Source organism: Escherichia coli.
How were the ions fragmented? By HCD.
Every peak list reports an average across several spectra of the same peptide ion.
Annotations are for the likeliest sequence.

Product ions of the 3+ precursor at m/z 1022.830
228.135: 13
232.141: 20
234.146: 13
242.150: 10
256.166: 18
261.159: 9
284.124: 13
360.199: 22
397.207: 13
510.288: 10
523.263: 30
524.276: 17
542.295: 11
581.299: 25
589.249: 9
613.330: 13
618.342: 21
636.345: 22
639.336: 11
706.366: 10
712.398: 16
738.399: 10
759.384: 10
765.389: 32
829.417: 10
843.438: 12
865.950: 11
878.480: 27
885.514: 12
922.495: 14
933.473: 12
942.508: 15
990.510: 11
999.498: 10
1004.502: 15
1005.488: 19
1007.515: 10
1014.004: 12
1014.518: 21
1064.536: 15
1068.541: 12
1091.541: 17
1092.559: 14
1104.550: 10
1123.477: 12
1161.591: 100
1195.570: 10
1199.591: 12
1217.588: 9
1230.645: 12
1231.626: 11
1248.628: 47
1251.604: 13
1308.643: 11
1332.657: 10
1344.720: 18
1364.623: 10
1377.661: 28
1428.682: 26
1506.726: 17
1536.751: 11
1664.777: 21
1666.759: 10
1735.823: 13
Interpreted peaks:
m/z 232.141: y(2)
m/z 242.150: internal LAG
m/z 256.166: b(3)
m/z 284.124: internal PGE
m/z 360.199: y(3)
m/z 397.207: internal PGEI
m/z 523.263: y(4)
m/z 524.276: b(7)-H2O
m/z 542.295: b(7)
m/z 581.299: y(10)^2+
m/z 636.345: y(5)
m/z 639.336: internal PGEIEL
m/z 765.389: y(6)
m/z 878.480: y(7)
m/z 1007.515: y(8)
m/z 1064.536: y(9)
m/z 1161.591: y(10)
m/z 1248.628: y(11)
m/z 1377.661: y(12)
m/z 1506.726: y(13)
m/z 1664.777: y(15)
m/z 1735.823: y(16)
Best match: IAAGASAVM[Oxidation]VGS[Propionyl]MLAGTEESPGEIELYQGR
Confidence in the match: 0.55
Could also be: IAAGASAVMVGS[Propionyl]M[Oxidation]LAGTEESPGEIELYQGR (0.40)
Too few site-determining ions to place the modification firmly.
Source protein: Inosine-5'-monophosphate dehydrogenase (guaB, P0ADG7)
Protein positions: 351-380
Organism: Escherichia coli